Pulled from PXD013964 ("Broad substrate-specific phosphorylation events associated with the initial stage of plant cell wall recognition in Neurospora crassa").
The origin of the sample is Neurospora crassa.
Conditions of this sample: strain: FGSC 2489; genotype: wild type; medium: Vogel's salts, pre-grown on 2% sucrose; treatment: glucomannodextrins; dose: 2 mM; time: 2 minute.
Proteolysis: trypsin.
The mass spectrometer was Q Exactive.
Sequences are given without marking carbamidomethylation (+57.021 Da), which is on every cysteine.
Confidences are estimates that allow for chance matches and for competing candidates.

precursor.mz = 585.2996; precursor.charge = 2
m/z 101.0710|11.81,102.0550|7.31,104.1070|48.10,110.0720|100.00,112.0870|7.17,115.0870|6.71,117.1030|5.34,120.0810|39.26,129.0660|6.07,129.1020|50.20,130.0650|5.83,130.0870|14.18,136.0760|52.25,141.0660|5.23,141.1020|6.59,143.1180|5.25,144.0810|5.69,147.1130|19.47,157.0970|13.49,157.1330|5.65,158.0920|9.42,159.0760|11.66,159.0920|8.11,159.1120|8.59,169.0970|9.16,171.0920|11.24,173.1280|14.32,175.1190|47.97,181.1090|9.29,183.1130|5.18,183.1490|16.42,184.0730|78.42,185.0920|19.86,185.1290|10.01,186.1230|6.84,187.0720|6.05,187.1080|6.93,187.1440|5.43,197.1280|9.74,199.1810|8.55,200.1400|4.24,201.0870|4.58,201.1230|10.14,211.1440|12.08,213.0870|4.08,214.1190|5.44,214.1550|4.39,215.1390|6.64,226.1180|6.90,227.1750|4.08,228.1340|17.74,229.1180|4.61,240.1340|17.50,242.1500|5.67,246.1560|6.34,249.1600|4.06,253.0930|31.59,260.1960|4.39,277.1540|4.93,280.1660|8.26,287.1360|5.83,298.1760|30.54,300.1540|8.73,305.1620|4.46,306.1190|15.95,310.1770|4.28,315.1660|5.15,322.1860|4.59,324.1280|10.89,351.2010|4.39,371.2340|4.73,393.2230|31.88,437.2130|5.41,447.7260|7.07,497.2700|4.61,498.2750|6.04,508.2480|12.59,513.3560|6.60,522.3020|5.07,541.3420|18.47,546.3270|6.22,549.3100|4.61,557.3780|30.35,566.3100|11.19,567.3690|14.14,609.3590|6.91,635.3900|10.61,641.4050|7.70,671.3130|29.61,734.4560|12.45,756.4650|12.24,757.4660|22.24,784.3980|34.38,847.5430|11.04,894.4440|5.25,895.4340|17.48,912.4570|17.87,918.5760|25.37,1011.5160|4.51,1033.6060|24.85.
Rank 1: ASVQLYDAFR
Assignment confidence: 99%
Modifications: none; Elemental formula: C53H80N14O16; Error: -2.6 ppm; Explained intensity: 27%; Bond coverage: 8 of 9; Species: Neurospora crassa
Ion assignments: 101.0710 [imm. Q] | 112.0870 [imm. R-NH3] | 120.0810 [imm. F] | 136.0760 [imm. Y] | 141.0660 [b2-H2O] | 158.0920 [y1-NH3] | 159.0760 [b2] | 175.1190 [y1] | 240.1340 [b3-H2O] | 305.1620 [y2-NH3] | 315.1660 [SVQ internal] | 322.1860 [y2] | 393.2230 [y3] | 447.7260 [y7-H2O++] | 508.2480 [y4] | 671.3130 [y5] | 784.3980 [y6] | 894.4440 [y7-H2O] | 895.4340 [y7-NH3] | 912.4570 [y7] | 1011.5160 [y8]